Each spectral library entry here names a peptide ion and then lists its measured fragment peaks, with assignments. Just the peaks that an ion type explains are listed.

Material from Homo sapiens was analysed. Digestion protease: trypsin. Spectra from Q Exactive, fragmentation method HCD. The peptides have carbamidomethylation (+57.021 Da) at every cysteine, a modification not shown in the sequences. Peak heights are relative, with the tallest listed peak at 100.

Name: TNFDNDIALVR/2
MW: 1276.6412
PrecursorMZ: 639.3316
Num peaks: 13
120.081 71 immonium F
175.119 38 y1
216.098 100 b2
274.187 16 y2
363.166 13 b3
387.271 15 y3
458.308 55 y4
571.395 28 y5
630.817 13 parent-17^2
686.420 25 y6
800.463 49 y7
915.492 59 y8
1062.557 91 y9
Reliability: near certain

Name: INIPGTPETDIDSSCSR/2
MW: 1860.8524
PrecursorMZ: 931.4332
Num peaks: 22
175.119 5 y1
200.140 5 a2
211.108 2 b2-17
228.134 86 b2
256.130 15 PGT internal
341.218 15 b3
596.245 9 y5
596.340 13 b6
633.767 13 y11^2
675.285 11 y12-18^2
684.290 3 y12^2
711.276 5 y6
752.324 15 y14-18^2
761.327 100 y14^2
817.877 15 y15^2
822.426 3 b8
824.360 3 y7
939.386 3 y8
1040.434 6 y9
1266.526 48 y11
1424.599 3 y13
1521.653 39 y14
Reliability: near certain